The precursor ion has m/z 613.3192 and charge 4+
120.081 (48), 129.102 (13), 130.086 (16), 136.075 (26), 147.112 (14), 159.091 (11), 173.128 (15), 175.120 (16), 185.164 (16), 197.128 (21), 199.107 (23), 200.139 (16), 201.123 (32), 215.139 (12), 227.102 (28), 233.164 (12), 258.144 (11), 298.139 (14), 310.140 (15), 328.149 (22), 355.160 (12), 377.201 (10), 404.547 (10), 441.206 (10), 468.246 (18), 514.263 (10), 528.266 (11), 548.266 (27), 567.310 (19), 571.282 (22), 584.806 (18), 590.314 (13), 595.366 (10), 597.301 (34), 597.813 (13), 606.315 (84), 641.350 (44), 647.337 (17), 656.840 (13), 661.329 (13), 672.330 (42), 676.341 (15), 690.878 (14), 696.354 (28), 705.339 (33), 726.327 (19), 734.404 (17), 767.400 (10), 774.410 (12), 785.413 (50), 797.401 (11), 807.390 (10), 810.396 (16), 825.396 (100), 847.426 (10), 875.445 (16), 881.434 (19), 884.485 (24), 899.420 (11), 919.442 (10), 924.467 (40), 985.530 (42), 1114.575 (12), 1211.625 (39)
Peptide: VPAEGLEEVLTTPETVLTGHTEK
Assignment confidence: 0.99
Precursor error: -4.5 ppm
Bonds covered: 16 of 22
Protein: Coronin-7 (CORO7, P57737)
Taxon: Homo sapiens
Neutral mass: 2449.248 Da
Order not fixed by the main ion series: V1-P2, A3-L6, L10-T11, T21-E22
Annotation: y1 147.112; y3 377.201; y4 514.263; y5 571.282; y6 672.330; y7 785.413; y8 884.485; y9 985.530; y10 1114.575; y11 1211.625; y11(2+) 606.315; y11(3+) 404.547; y12(2+) 656.840; b2 197.128; b6 567.310; b7 696.354; b8 825.396; b9 924.467; y1-H2O 129.102; y1-NH3 130.086; y2-H2O 258.144; y7-H2O 767.400; b8-H2O 807.390; a8 797.401; internal TV-CO 173.128; internal TP 199.107; internal TV 201.123; internal LT 215.139; internal PE 227.102; internal PAE 298.139; internal TPE-H2O 310.140; internal TPE 328.149; internal PAEG 355.160; internal PAEGL 468.246; internal PETVLT 641.350

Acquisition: The analysed material came from Homo sapiens. Sample details: run type: fraction series; strain: HEK293; material: cells; dose: 250 µg peptide; fraction: 02. The peptides result from digestion with trypsin. Which fragmentation method? HCD.